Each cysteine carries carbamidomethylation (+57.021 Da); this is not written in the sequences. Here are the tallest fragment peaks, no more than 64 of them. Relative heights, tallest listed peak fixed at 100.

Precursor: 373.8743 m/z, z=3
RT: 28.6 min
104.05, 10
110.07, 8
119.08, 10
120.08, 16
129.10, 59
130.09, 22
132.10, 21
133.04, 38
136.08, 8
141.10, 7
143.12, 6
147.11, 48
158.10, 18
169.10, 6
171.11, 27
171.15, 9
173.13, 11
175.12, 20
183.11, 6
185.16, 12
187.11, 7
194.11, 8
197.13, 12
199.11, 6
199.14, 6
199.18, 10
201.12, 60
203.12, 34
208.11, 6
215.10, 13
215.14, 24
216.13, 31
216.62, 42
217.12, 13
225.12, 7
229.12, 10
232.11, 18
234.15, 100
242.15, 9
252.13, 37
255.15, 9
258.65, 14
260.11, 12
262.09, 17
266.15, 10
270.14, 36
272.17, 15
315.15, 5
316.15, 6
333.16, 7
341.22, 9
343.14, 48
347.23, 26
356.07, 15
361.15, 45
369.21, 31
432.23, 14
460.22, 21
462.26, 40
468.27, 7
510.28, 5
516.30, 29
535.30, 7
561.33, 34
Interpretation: VTCVVVDISK - 0.99
Chemical formula: C48H86N12O16S
Calculated mass: 1118.6005 Da
Share of listed intensity explained: 56%
Bonds covered: 8 of 9
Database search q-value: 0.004
Precursor neutral mass: 1118.601 Da
Order not shown by the fragments: V1-T2
Interpreted peaks: 129.10 y1-H2O, 130.09 y1-NH3, 133.04 Imm-C(cam), 147.11 y1, 171.15 int. VV-CO, 173.13 a2, 183.11 b2-H2O, 187.11 int. VD-CO, 199.14 int. VV, 201.12 b2, 215.10 int. VD, 216.13 y2-H2O, 217.12 y2-NH3, 229.12 int. DI, 232.11 int. CV-CO, 234.15 y2, 260.11 int. CV, 262.09 int. TC, 316.15 int. DIS, 333.16 a3, 343.14 b3-H2O, 347.23 y3, 361.15 b3, 432.23 a4, 460.22 b4, 462.26 y4, 561.33 y5

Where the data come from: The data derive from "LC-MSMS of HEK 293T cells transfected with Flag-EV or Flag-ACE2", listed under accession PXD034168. The sample material stems from Homo sapiens. Sample conditions: strain: HEK293T; material: cell lysate; genotype: Flag empty vector; treatment: bait: none (Flag empty vector control); extract: anti-FLAG M2 immunoprecipitation, whole gel lane. Protease: trypsin. Spectra were acquired by HCD fragmentation; the instrument was Q Exactive HF.